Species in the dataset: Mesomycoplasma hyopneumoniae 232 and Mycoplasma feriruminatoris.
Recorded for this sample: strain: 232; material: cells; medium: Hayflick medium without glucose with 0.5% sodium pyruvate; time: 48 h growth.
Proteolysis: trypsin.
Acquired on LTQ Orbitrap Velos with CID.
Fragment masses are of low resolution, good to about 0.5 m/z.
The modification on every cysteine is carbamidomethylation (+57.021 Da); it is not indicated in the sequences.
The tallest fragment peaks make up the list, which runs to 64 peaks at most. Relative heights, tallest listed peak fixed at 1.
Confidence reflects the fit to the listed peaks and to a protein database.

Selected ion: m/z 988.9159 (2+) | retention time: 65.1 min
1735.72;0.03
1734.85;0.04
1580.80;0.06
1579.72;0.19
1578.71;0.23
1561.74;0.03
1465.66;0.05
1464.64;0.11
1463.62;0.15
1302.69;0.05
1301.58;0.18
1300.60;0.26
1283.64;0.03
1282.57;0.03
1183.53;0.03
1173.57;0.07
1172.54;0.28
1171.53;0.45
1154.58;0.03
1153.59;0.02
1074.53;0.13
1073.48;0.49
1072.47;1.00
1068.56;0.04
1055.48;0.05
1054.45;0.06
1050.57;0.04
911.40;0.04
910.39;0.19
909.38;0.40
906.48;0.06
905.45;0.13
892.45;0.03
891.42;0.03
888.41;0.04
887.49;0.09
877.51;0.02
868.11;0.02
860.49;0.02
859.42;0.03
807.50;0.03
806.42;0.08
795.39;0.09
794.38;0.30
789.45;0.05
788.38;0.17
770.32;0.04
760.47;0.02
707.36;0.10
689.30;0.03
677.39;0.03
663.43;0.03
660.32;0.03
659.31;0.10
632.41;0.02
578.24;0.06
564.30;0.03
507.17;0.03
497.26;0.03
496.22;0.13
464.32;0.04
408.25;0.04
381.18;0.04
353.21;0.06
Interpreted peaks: y4 (464.32), y5 (578.24), y6 (707.36), y7 (794.38), y8 (909.38), y9 (1072.47), y10 (1171.53), y11 (1300.60), y12 (1463.62), y13 (1578.71), y15 (1734.85), y15²⁺ (868.11), b6 (677.39), b7 (806.42), b8 (905.45), b9 (1068.56), b10 (1183.53), y6-H2O (689.30), y8-H2O (891.42), y9-H2O (1054.45), y10-H2O (1153.59), y10-NH3 (1154.58), y11-H2O (1282.57), y11-NH3 (1283.64), b4-H2O (381.18), b5-H2O (496.22), b6-H2O (659.31), b7-H2O (788.38), b8-H2O (887.49), b9-H2O (1050.57), a8 (877.51), b7-H2O 13C (789.45), y7 13C (795.39), b7 13C (807.50), b8-H2O 13C (888.41), b8 13C (906.48), y8 13C (910.39), y9 13C (1073.48), y10 13C (1172.54), y11 13C (1301.58), y12 13C (1464.64), y13 13C (1579.72), y15 13C (1735.72)
Candidates:
1) ELGVDYEVYDSENDSDK | 0.99
Modified residues: none
Error: +0.1 ppm
Cleavages seen: 11 of 16
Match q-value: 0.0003
Source protein: D-ribose-binding protein mutant (mhp145, Q601Q6)
Organism: Mesomycoplasma hyopneumoniae
Precursor neutral mass: 1975.817 Da